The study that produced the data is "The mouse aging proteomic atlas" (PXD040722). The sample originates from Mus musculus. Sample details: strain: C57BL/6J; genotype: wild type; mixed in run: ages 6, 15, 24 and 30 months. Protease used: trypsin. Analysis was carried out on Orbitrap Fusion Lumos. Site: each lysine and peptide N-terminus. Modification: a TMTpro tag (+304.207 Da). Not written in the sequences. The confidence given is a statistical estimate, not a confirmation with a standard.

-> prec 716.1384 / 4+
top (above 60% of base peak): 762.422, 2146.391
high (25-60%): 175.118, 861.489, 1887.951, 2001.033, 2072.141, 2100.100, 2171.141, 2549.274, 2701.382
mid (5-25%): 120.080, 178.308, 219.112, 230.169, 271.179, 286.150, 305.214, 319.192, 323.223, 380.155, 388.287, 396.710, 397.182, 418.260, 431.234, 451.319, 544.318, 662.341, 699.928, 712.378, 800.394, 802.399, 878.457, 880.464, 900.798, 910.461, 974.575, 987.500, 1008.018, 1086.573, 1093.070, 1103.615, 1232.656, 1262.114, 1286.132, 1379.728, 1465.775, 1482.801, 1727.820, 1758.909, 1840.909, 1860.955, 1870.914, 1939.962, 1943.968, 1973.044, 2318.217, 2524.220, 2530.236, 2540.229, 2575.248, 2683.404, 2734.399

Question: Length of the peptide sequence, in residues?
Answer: A total of 18 residues.

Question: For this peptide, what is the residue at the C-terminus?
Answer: Arginine, R.

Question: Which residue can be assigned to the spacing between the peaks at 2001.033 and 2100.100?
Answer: The difference is 99.067, which corresponds to valine (V), residue mass 99.068.

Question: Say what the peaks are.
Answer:
175.118: y1
431.234: y3
544.318: y4
762.422: y6
861.489: y7
974.575: y8
1103.615: y9
1232.656: y10
1379.728: y11
1093.070: y15++
396.710: b4++
1482.801: b7
1758.909: b9
1887.951: b10
2001.033: b11
2100.100: b12
2171.141: b13
2318.217: b14
286.150: y2-NH3
1465.775: b7-NH3
1870.914: b10-NH3
1973.044: a11
219.112: int AF
120.080: F immonium
305.214: intact tag

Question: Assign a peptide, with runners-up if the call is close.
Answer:
- SERDEKEFEELVAFIQQR - 99%

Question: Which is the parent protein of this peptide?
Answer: Titin (Ttn, A2ASS6), residues 9520 to 9537.

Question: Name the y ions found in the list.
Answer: y1, y3, y4, y6, y7, y8, y9, y10, y11 and y15.